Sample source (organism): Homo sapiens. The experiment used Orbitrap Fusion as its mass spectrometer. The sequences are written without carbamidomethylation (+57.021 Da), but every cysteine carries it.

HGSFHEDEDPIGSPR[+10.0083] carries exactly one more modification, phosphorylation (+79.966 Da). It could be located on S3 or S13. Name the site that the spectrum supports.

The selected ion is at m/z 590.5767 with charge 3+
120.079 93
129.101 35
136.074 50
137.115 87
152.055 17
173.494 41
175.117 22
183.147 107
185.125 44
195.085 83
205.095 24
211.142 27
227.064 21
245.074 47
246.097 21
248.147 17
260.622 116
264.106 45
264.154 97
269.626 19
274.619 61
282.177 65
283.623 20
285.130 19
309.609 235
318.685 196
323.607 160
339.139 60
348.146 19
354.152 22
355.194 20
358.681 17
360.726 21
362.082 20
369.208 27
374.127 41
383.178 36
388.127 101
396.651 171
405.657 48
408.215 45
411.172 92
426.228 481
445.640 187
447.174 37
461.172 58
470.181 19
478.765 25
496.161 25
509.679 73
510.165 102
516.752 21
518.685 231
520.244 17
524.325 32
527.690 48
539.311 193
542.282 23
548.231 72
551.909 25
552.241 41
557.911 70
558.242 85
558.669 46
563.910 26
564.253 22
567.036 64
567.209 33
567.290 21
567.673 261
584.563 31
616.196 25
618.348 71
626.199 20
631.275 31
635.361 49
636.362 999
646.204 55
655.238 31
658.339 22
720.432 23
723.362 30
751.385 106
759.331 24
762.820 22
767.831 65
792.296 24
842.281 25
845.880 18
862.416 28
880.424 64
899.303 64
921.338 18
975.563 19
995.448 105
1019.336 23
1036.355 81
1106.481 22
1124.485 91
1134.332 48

The fragment evidence, y_4 at 426.228, b_9^2 at 567.673 and y_6 at 636.362, agrees with S3 but not with S13. Modified at S3: HGS[+79.9663]FHEDEDPIGSPR[+10.0083].

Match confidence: almost certain, 99%
Marked peaks:
| m/z | ion |
|---|---|
| 185.125 | y_1 |
| 282.177 | y_2 |
| 369.208 | y_3 |
| 426.228 | y_4 |
| 539.311 | y_5 |
| 636.362 | y_6 |
| 318.685 | y_6^2 |
| 751.385 | y_7 |
| 880.424 | y_8 |
| 995.448 | y_9 |
| 1124.485 | y_10 |
| 631.275 | y_11^2 |
| 195.085 | b_2 |
| 362.082 | b_3 |
| 646.204 | b_5 |
| 323.607 | b_5^2 |
| 388.127 | b_6^2 |
| 445.640 | b_7^2 |
| 510.165 | b_8^2 |
| 1134.332 | b_9 |
| 567.673 | b_9^2 |
| 616.196 | b_10^2 |
| 408.215 | y_4-H2O |
| 618.348 | y_6-H2O |
| 862.416 | y_8-H2O |
| 1106.481 | y_10-H2O |
| 767.831 | y_14-H3PO4^2 |
| 264.106 | b_3-H3PO4 |
| 411.172 | b_4-H3PO4 |
| 548.231 | b_5-H3PO4 |
| 274.619 | b_5-H3PO4^2 |
| 339.139 | b_6-H3PO4^2 |
| 792.296 | b_7-H3PO4 |
| 396.651 | b_7-H3PO4^2 |
| 921.338 | b_8-H3PO4 |
| 461.172 | b_8-H3PO4^2 |
| 1036.355 | b_9-H3PO4 |
| 518.685 | b_9-H3PO4^2 |
| 558.669 | b_9-H2O^2 |
| 567.209 | b_10-H3PO4^2 |
| 557.911 | parent-H3PO4^3 |
| 584.563 | parent-H2O^3 |
| 183.147 | int(PI-CO) |
| 211.142 | int(PI) |
| 227.064 | int(ED-H2O) |
| 245.074 | int(ED) |
| 285.130 | int(FH) |
| 355.194 | int(PIGS) |
| 120.079 | imm F |
| 558.242 | parent-H3PO4^3 isotope |